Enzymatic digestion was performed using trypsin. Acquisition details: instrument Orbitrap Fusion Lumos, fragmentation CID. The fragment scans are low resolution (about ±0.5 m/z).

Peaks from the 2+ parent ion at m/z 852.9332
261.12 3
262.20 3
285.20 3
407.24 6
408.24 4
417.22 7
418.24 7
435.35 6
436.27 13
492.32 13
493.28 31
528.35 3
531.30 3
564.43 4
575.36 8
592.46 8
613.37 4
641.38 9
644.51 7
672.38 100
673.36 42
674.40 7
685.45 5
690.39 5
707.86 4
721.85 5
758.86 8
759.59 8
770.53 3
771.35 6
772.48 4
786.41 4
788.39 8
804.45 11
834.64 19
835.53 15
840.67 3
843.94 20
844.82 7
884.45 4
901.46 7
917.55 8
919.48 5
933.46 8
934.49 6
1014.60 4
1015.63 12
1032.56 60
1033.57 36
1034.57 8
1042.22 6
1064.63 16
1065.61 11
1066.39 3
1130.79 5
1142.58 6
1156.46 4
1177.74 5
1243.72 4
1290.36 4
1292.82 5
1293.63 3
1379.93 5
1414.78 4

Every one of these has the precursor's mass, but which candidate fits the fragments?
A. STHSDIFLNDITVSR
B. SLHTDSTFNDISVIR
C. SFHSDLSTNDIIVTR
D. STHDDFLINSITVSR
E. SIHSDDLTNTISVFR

It's A: STHSDIFLNDITVSR. How many b and y ions does each candidate match? 18 for A, 3 for B, 0 for C, 9 for D and 3 for E.

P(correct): 99%
Interpreted peaks: 262.20 is y2 | 575.36 is y5 | 690.39 is y6 | 804.45 is y7 | 917.55 is y8 | 1064.63 is y9 | 1177.74 is y10 | 1292.82 is y11 | 758.86 is y13++ | 528.35 is b5 | 641.38 is b6 | 788.39 is b7 | 901.46 is b8 | 1015.63 is b9 | 1243.72 is b11 | 672.38 is y6-H2O | 786.41 is y7-H2O | 770.53 is b7-H2O | 613.37 is a6 | 843.94 is p-H2O++ | 673.36 is y6-H2O isotope | 1065.61 is y9 isotope | 1293.63 is y11 isotope